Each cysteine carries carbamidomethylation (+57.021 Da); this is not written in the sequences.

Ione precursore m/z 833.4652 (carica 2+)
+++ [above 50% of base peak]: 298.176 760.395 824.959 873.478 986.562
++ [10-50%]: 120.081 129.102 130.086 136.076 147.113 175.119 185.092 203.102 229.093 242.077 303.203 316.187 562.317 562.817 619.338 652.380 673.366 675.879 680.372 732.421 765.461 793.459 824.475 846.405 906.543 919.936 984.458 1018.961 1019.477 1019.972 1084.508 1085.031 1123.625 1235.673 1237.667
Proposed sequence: TTLLNHILSNQQGVK
Reliability: secure
Other contenders: none close
Modified residues: none; Elemental formula: C72H124N22O23; Calculated mass: 1664.9210 Da; Matched intensity: 79%; Bond coverage: 11 of 14; Order not fixed by the main ion series: N10-Q11, G13-V14
Ions assigned:
* 129.102 = y1-H2O
* 130.086 = y1-NH3
* 147.113 = y1
* 185.092 = b2-H2O
* 203.102 = b2
* 298.176 = b3-H2O
* 303.203 = y3
* 316.187 = b3
* 562.317 = y10++
* 562.817 = y10++ 13C
* 619.338 = y11++
* 652.380 = a6
* 673.366 = y6
* 675.879 = y12++
* 680.372 = b6
* 732.421 = y13++
* 760.395 = y7
* 765.461 = a7
* 793.459 = b7
* 824.959 = precursor-NH3++
* 873.478 = y8
* 906.543 = b8
* 986.562 = y9
* 1123.625 = y10
* 1235.673 = b11
* 1237.667 = y11

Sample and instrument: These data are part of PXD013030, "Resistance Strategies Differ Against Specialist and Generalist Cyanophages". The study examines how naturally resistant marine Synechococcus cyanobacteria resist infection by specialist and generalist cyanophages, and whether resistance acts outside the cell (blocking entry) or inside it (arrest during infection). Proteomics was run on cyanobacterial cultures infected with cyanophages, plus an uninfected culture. The sample: organism: Synechococcus; treatment: uninfected. Digest: trypsin. Run on Q Exactive, fragmented with HCD.